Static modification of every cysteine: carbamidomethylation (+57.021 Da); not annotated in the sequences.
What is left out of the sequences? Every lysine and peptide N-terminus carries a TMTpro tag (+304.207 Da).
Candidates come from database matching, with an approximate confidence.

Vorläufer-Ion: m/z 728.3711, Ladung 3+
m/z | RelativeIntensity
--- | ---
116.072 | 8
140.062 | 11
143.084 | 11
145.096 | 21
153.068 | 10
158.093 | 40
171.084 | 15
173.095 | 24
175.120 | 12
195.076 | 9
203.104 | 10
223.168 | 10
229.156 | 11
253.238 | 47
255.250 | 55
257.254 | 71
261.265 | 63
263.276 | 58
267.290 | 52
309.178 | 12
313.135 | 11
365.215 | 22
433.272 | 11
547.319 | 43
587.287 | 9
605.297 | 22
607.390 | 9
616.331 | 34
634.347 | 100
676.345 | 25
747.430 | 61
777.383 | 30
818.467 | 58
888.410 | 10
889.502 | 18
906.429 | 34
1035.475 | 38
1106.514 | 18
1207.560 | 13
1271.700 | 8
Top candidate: AGNSLAASTAEETAGSAQSR - 90%
Elemental formula: C81[13C]7H148N26[15N]2O36 | Theoretical neutral mass: 2182.0787 Da | Precursor error: +5.9 ppm | Backbone bonds with an ion: 14 of 19 | Protein: Laminin subunit beta-2 (Lamb2, G3IB69) | Species: Cricetulus griseus | Precursor neutral mass: 2182.091 Da
Assigned peaks: y1 = 175.120; y6 = 605.297; y7 = 676.345; y8 = 777.383; y9 = 906.429; y10 = 1035.475; y11 = 1106.514; y12 = 1207.560; b2 = 433.272; b3 = 547.319; b4 = 634.347; b5 = 747.430; b6 = 818.467; b7 = 889.502; y1-17 = 158.093; y6-18 = 587.287; y9-18 = 888.410; b4-18 = 616.331

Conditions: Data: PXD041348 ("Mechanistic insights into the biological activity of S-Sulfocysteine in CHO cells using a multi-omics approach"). The sample was prepared from Cricetulus griseus. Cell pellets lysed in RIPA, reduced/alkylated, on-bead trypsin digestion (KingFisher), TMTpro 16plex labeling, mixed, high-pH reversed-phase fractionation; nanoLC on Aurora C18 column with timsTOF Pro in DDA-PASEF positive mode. Sample conditions: run type: fraction series; strain: CHO-K1 GS; material: cells; extract: tryptic peptides, high pH reversed-phase fraction; fraction: fraction 1. The protein sample was treated with trypsin for digestion. The instrument in this experiment was timsTOF Pro.